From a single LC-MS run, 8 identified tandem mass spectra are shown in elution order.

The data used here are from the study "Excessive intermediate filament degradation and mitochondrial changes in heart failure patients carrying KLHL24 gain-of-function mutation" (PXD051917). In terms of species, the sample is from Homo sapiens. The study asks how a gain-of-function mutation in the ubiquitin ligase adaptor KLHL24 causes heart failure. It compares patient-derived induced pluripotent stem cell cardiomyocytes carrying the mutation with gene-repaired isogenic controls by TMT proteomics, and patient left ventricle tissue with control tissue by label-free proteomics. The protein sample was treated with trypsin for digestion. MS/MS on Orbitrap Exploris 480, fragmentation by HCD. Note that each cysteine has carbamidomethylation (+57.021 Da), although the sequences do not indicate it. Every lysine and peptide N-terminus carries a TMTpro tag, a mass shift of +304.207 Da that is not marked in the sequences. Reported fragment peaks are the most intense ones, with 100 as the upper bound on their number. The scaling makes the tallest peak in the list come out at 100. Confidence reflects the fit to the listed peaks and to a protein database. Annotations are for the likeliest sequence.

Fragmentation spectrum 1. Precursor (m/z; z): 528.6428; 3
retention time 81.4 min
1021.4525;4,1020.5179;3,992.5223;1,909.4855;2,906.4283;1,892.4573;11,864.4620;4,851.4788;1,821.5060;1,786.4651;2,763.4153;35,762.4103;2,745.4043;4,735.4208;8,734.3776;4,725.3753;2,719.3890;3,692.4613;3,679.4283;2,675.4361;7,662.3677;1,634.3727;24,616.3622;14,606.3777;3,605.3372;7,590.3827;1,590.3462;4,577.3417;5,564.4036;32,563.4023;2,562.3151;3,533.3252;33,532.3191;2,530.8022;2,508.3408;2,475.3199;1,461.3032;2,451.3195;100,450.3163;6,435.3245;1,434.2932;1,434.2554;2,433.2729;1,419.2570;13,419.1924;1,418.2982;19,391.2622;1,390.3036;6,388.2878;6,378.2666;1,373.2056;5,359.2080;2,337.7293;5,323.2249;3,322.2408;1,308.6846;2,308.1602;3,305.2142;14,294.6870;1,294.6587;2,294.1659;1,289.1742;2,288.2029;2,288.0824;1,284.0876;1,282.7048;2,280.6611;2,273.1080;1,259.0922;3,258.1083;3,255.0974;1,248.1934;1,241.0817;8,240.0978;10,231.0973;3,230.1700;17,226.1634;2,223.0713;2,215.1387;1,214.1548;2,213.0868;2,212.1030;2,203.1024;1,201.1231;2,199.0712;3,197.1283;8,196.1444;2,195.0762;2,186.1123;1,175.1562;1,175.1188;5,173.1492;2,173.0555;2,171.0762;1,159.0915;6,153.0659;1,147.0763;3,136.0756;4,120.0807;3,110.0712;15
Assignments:
| m/z | ion |
|---|---|
| 451.3195 | y1 +K |
| 226.1634 | y1++ |
| 564.4036 | y2 +L |
| 282.7048 | y2++ |
| 692.4613 | y3 +Q |
| 821.5060 | y4 +E |
| 418.2982 | b1 +L |
| 533.3252 | b2 +D |
| 634.3727 | b3 +T |
| 763.4153 | b4 +E |
| 892.4573 | b5 +E |
| 1020.5179 | b6 +Q |
| 434.2932 | y1-NH3 |
| 675.4361 | y3-NH3 |
| 616.3622 | b3-H2O |
| 745.4043 | b4-H2O |
| 390.3036 | a1 |
| 606.3777 | a3 |
| 735.4208 | a4 |
| 864.4620 | a5 |
| 992.5223 | a6 |
| 203.1024 | TE-CO internal |
| 213.0868 | TE-H2O internal |
| 231.0973 | TE internal |
| 240.0978 | EQ-H2O internal |
| 241.0817 | EE-H2O internal |
| 258.1083 | EQ internal |
| 259.0922 | EE internal |
| 305.2142 | cleaved tag |
Candidates:
  LDTEEQLK (0.99)
Molecular formula: C57[13C]14H120N12[15N]4O23; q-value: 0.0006; Organism: Homo sapiens

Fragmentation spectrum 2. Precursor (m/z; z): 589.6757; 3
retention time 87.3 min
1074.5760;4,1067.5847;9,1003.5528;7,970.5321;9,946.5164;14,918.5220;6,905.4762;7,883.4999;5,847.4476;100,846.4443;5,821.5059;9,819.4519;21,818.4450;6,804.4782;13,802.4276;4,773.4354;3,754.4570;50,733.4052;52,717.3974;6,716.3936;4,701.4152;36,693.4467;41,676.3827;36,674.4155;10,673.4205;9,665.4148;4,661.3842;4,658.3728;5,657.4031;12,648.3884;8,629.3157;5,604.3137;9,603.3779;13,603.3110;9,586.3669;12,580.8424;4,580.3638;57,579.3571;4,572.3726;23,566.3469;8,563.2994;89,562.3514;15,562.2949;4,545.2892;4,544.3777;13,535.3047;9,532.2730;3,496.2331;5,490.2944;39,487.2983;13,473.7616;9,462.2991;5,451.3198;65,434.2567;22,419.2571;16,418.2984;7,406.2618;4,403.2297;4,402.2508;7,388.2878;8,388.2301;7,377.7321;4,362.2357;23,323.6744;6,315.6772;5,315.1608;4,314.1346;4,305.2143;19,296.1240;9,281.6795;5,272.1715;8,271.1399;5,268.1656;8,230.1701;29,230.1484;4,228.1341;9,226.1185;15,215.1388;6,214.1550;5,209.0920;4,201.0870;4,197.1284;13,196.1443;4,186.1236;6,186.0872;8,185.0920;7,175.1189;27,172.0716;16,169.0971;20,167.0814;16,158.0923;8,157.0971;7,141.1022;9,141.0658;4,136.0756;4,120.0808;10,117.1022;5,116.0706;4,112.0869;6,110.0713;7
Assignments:
| m/z | ion |
|---|---|
| 451.3198 | y1 +K |
| 580.3638 | y2 +E |
| 693.4467 | y3 +L |
| 821.5059 | y4 +Q |
| 434.2567 | b1 +E |
| 563.2994 | b2 +E |
| 676.3827 | b3 +I |
| 733.4052 | b4 +G |
| 847.4476 | b5 +N |
| 946.5164 | b6 +V |
| 1074.5760 | b7 +Q |
| 562.3514 | y2-H2O |
| 281.6795 | y2-H2O++ |
| 804.4782 | y4-NH3 |
| 402.2508 | y4-H2O++ |
| 545.2892 | b2-H2O |
| 658.3728 | b3-H2O |
| 406.2618 | a1 |
| 535.3047 | a2 |
| 648.3884 | a3 |
| 819.4519 | a5 |
| 918.5220 | a6 |
| 172.0716 | GN internal |
| 228.1341 | VQ internal |
| 271.1399 | GNV internal |
| 305.2143 | cleaved tag |
Candidates:
  EEIGNVQLEK (0.99)
Molecular formula: C65[13C]14H133N15[15N]4O25; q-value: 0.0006; Organism: Homo sapiens
Probable co-eluting peptide: NAIANASTLAEVER/3 at m/z 588.33, with y1 175.1189, y3 403.2297, b2 490.2944, y4 532.2730, y5 603.3110, b3 603.3779, b4 674.4155, y6 716.3936

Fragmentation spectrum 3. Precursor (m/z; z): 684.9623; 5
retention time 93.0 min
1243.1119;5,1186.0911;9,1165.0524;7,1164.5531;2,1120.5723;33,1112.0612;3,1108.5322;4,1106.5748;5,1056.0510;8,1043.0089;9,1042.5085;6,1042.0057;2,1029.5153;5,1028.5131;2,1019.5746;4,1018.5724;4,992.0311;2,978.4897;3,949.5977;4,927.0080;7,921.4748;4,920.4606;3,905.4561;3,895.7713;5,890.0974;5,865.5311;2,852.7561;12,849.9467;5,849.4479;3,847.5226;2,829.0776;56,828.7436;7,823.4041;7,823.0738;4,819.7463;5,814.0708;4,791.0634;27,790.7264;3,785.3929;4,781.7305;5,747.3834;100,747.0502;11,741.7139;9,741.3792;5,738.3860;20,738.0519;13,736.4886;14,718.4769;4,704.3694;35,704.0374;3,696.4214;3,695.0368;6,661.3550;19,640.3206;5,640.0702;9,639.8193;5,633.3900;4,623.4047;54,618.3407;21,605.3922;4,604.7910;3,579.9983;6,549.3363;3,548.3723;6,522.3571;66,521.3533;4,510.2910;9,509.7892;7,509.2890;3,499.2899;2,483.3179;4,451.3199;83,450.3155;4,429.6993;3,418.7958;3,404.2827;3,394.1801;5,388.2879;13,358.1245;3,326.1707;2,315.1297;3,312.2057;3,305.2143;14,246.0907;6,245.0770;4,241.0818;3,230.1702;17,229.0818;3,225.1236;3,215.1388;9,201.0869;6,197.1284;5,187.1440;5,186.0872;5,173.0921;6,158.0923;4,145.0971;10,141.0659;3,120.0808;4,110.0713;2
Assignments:
| m/z | ion |
|---|---|
| 451.3199 | y1 +K |
| 522.3571 | y2 +A |
| 623.4047 | y3 +T |
| 312.2057 | y3++ |
| 736.4886 | y4 +L |
| 865.5311 | y5 +E |
| 404.2827 | b1 +V |
| 418.7958 | b2++ +K |
| 483.3179 | b3++ +E |
| 499.2899 | b7+++ |
| 579.9983 | b9+++ +LE |
| 927.0080 | b10++ +D |
| 618.3407 | b10+++ |
| 661.3550 | b11+++ +E |
| 1056.0510 | b12++ +E |
| 704.3694 | b12+++ |
| 1120.5723 | b13++ +E |
| 747.3834 | b13+++ |
| 1186.0911 | b14++ +M |
| 791.0634 | b14+++ |
| 1243.1119 | b15++ +N |
| 829.0776 | b15+++ |
| 852.7561 | b16+++ +A |
| 895.7713 | b17+++ +E |
| 605.3922 | y3-H2O |
| 718.4769 | y4-H2O |
| 847.5226 | y5-H2O |
| 1112.0612 | b13-NH3++ |
| 145.0971 | TA-CO internal |
| 158.0923 | NA-CO internal |
| 173.0921 | TA internal |
| 186.0872 | NA internal |
| 187.1440 | LT-CO internal |
| 197.1284 | LT-H2O internal |
| 201.0869 | AE internal |
| 215.1388 | LT internal |
| 245.0770 | ED internal |
| 246.0907 | MN internal |
| 315.1297 | NAE internal |
| 305.2143 | cleaved tag |
Candidates:
  VKEMNERLEDEEEMNAELTAK (0.99)
Molecular formula: C126[13C]21H245N31[15N]6O50S2; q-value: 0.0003

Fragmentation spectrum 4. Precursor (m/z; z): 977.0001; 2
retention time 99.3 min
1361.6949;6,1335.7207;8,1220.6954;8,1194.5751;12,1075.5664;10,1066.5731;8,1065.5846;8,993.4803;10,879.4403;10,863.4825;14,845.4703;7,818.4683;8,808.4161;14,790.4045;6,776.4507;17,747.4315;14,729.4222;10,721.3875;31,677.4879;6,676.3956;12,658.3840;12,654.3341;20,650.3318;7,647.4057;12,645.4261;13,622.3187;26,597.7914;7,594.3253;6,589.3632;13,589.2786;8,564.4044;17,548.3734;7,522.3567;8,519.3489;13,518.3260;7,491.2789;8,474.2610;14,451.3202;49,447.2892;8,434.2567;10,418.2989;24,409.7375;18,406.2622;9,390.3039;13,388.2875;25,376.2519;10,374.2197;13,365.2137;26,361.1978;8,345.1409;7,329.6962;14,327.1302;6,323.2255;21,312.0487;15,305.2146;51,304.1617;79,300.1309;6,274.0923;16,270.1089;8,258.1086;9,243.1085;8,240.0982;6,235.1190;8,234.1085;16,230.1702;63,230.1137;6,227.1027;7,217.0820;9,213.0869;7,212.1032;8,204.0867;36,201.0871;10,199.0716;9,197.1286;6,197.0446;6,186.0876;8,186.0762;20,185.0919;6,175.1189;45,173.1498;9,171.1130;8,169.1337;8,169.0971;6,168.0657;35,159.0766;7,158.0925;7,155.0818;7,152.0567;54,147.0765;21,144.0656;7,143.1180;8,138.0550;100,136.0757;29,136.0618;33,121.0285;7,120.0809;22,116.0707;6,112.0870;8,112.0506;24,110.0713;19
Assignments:
| m/z | ion |
|---|---|
| 147.0765 | y1 +Q |
| 234.1085 | y2 +S |
| 434.2567 | b1 +E |
| 491.2789 | b2 +G |
| 622.3187 | b3 +M |
| 721.3875 | b4 +V |
| 808.4161 | b5 +S |
| 1194.5751 | b9 |
| 217.0820 | y2-NH3 |
| 345.1409 | y3-H2O |
| 790.4045 | b5-H2O |
| 406.2622 | a1 |
| 594.3253 | a3 |
| 305.2146 | cleaved tag |
Candidates:
  EGMVSSGQNLLAVESQ (0.90)
Molecular formula: C75[13C]7H138N20[15N]2O30S; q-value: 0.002; Organism: Homo sapiens

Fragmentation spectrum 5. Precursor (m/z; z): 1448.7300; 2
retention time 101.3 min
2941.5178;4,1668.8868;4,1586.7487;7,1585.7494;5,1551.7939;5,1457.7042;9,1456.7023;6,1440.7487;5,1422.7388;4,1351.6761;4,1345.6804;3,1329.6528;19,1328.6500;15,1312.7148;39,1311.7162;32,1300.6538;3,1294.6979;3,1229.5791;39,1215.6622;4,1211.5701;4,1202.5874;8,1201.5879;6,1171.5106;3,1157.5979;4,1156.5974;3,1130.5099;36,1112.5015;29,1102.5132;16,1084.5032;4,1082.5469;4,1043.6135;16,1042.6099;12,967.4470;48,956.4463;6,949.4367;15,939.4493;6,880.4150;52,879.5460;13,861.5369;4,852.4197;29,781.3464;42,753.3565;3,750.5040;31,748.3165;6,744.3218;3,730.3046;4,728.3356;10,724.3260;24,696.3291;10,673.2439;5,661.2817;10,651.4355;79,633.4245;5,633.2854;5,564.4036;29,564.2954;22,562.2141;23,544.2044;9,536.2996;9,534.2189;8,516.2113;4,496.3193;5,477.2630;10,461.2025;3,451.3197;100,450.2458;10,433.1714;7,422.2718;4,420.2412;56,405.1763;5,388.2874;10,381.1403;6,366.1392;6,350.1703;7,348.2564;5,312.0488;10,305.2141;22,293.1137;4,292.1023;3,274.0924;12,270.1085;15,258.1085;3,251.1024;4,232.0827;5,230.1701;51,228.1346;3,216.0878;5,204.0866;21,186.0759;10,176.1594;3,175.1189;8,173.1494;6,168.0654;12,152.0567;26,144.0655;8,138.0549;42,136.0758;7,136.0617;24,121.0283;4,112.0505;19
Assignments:
| m/z | ion |
|---|---|
| 451.3197 | y1 +K |
| 564.4036 | y2 +I |
| 651.4355 | y3 +S |
| 750.5040 | y4 +V |
| 879.5460 | y5 +E |
| 1042.6099 | y6 +Y |
| 1311.7162 | y9 +PGD |
| 1440.7487 | y10 +E |
| 420.2412 | b1 +D |
| 477.2630 | b2 +G |
| 564.2954 | b3 +S |
| 724.3260 | b4 +C |
| 781.3464 | b5 +G |
| 880.4150 | b6 +V |
| 967.4470 | b7 +S |
| 1130.5099 | b8 +Y |
| 1229.5791 | b9 +V |
| 1328.6500 | b10 +V |
| 1456.7023 | b11 +Q |
| 1585.7494 | b12 +E |
| 633.4245 | y3-H2O |
| 861.5369 | y5-H2O |
| 1422.7388 | y10-H2O |
| 1551.7939 | y11-NH3 |
| 1201.5879 | y19-H2O++ |
| 949.4367 | b7-H2O |
| 1112.5015 | b8-H2O |
| 1211.5701 | b9-H2O |
| 536.2996 | a3 |
| 696.3291 | a4 |
| 753.3565 | a5 |
| 852.4197 | a6 |
| 939.4493 | a7 |
| 1102.5132 | a8 |
| 1300.6538 | a10 |
| 228.1346 | VQ internal |
| 251.1024 | SY internal |
| 258.1085 | QE internal |
| 270.1085 | PGD internal |
| 293.1137 | YE internal |
| 350.1703 | VSY internal |
| 433.1714 | PGDY internal |
| 562.2141 | PGDYE internal |
| 661.2817 | PGDYEV internal |
| 136.0758 | imm(Y) |
| 305.2141 | cleaved tag |
| 1043.6135 | y6 M+1 |
| 1312.7148 | y9 M+1 |
| 1329.6528 | b10 M+1 |
| 1457.7042 | b11 M+1 |
| 1586.7487 | b12 M+1 |
Candidates:
  DGSCGVSYVVQEPGDYEVSIK (0.99)
Molecular formula: C114[13C]14H200N26[15N]4O43S; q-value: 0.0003; Organism: Homo sapiens

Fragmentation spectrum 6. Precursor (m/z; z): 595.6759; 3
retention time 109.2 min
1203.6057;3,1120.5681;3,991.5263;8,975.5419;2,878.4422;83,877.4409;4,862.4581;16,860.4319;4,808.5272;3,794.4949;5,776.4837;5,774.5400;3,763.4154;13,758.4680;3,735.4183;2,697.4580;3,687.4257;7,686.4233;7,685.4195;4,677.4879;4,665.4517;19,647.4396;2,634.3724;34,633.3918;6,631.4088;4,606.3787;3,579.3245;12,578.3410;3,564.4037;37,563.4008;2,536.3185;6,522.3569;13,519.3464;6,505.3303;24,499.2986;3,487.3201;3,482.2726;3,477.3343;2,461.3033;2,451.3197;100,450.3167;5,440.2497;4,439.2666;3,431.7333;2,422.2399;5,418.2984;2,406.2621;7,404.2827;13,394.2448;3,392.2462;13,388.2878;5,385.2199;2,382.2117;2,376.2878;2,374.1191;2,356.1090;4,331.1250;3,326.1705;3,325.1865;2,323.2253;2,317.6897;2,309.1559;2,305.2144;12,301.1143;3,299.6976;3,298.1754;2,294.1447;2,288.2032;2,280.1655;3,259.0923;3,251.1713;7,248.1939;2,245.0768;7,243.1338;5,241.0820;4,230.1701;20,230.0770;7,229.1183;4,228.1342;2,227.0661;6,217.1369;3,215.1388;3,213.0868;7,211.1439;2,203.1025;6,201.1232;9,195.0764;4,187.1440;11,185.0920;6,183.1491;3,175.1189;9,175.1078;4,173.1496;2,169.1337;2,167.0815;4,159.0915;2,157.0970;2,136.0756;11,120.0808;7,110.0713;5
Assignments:
| m/z | ion |
|---|---|
| 451.3197 | y1 +K |
| 564.4037 | y2 +L |
| 665.4517 | y3 +T |
| 794.4949 | y4 +E |
| 392.2462 | b1 +S |
| 505.3303 | b2 +L |
| 634.3724 | b3 +E |
| 763.4154 | b4 +E |
| 878.4422 | b5 +D |
| 991.5263 | b6 +L |
| 1120.5681 | b7 +E |
| 647.4396 | y3-H2O |
| 776.4837 | y4-H2O |
| 487.3201 | b2-H2O |
| 860.4319 | b5-H2O |
| 1203.6057 | b8-H2O |
| 477.3343 | a2 |
| 606.3787 | a3 |
| 735.4183 | a4 |
| 187.1440 | TL-CO internal |
| 201.1232 | DL-CO internal |
| 215.1388 | TL internal |
| 227.0661 | ED-H2O internal |
| 229.1183 | DL internal |
| 241.0820 | EE-H2O internal |
| 243.1338 | LE internal |
| 245.0768 | ED internal |
| 259.0923 | EE internal |
| 356.1090 | EED-H2O internal |
| 374.1191 | EED internal |
| 305.2144 | cleaved tag |
Candidates:
  SLEEDLETLK (0.99)
Molecular formula: C66[13C]14H135N13[15N]4O27; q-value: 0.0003; Organism: Homo sapiens

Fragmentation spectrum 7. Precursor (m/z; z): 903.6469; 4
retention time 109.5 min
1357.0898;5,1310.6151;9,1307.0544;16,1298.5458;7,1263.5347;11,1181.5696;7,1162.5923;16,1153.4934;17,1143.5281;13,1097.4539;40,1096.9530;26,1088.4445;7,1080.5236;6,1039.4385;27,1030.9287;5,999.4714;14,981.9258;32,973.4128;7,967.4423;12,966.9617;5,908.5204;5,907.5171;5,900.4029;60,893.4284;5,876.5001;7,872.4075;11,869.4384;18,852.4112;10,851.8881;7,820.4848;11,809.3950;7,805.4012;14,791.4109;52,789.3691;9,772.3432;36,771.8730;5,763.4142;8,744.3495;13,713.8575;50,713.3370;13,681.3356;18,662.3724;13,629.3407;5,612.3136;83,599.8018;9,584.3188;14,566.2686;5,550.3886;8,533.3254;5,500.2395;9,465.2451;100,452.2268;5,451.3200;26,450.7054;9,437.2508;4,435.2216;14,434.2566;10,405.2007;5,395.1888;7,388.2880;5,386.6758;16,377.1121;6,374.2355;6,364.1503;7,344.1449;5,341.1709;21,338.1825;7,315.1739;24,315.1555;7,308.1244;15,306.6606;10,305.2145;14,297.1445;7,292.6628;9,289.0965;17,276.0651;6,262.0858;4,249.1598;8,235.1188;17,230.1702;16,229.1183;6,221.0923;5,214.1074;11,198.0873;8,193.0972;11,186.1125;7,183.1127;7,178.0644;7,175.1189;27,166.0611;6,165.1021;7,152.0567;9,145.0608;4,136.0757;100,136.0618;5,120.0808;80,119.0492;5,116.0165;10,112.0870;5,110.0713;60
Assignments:
| m/z | ion |
|---|---|
| 175.1189 | y1 +R |
| 338.1825 | y2 +Y |
| 452.2268 | y3 +N |
| 566.2686 | y4 +N |
| 713.3370 | y5 +F |
| 869.4384 | y6 +R |
| 435.2216 | y6++ |
| 599.8018 | y9++ +TID |
| 713.8575 | y11++ +VE |
| 981.9258 | y15++ |
| 1039.4385 | y16++ +D |
| 1096.9530 | y17++ +D |
| 1153.4934 | y18++ +L |
| 1263.5347 | y20++ +GY |
| 1307.0544 | y21++ +S |
| 465.2451 | b1 +C |
| 612.3136 | b2 +F |
| 772.3432 | b3 +C |
| 900.4029 | b4 +Q |
| 999.4714 | b5 +V |
| 1143.5281 | b7 +SG |
| 852.4112 | y6-NH3 |
| 967.4423 | y7-NH3 |
| 1080.5236 | y8-NH3 |
| 1181.5696 | y9-NH3 |
| 1310.6151 | y10-NH3 |
| 973.4128 | y15-NH3++ |
| 1030.9287 | y16-NH3++ |
| 1088.4445 | y17-NH3++ |
| 1298.5458 | y21-NH3++ |
| 437.2508 | a1 |
| 584.3188 | a2 |
| 744.3495 | a3 |
| 872.4075 | a4 |
| 145.0608 | SG internal |
| 193.0972 | GY-CO internal |
| 221.0923 | GY internal |
| 229.1183 | LD internal |
| 262.0858 | CT internal |
| 276.0651 | DC internal |
| 289.0965 | CQ internal |
| 308.1244 | SGY internal |
| 344.1449 | LDD internal |
| 377.1121 | DCT internal |
| 112.0870 | imm(R-NH3) |
| 120.0808 | imm(F) |
| 136.0757 | imm(Y) |
| 305.2145 | cleaved tag |
| 1097.4539 | y17++ M+1 |
Candidates:
  CFCQVSGYLDDCTCDVETIDRFNNYR (0.99)
Molecular formula: C145[13C]7H228N40[15N]2O52S4; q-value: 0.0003; Organism: Homo sapiens

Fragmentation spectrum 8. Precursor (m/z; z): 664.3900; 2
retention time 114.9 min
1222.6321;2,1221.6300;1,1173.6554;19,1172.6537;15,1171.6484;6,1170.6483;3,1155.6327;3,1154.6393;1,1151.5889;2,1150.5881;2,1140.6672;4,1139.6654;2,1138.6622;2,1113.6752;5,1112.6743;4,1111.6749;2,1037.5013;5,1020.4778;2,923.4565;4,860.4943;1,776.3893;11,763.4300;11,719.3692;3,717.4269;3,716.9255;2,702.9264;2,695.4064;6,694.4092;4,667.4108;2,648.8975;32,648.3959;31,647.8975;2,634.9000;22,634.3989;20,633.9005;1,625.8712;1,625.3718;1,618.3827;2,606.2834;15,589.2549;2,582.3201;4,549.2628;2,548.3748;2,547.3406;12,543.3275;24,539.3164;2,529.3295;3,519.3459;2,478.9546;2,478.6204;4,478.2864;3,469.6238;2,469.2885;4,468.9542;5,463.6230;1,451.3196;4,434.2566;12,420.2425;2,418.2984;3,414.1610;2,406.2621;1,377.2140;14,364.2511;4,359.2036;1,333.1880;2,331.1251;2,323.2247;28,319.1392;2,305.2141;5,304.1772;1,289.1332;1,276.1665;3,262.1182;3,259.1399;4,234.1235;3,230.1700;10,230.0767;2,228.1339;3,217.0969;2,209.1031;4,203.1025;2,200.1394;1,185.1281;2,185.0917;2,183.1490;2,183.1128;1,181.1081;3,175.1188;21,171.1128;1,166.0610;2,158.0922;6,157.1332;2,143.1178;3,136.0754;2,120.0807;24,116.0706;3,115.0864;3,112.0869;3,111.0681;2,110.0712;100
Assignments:
| m/z | ion |
|---|---|
| 175.1188 | y1 +R |
| 860.4943 | y7 |
| 582.3201 | b2 +YN |
| 695.4064 | b3 +I |
| 158.0922 | y1-NH3 |
| 289.1332 | y2-NH3 |
| 667.4108 | a3 |
| 112.0869 | imm(R-NH3) |
| 136.0754 | imm(Y) |
| 305.2141 | cleaved tag |
Candidates:
  YNILTLMR (0.90)
Molecular formula: C54[13C]7H103N13[15N]2O15S; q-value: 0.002; Organism: Homo sapiens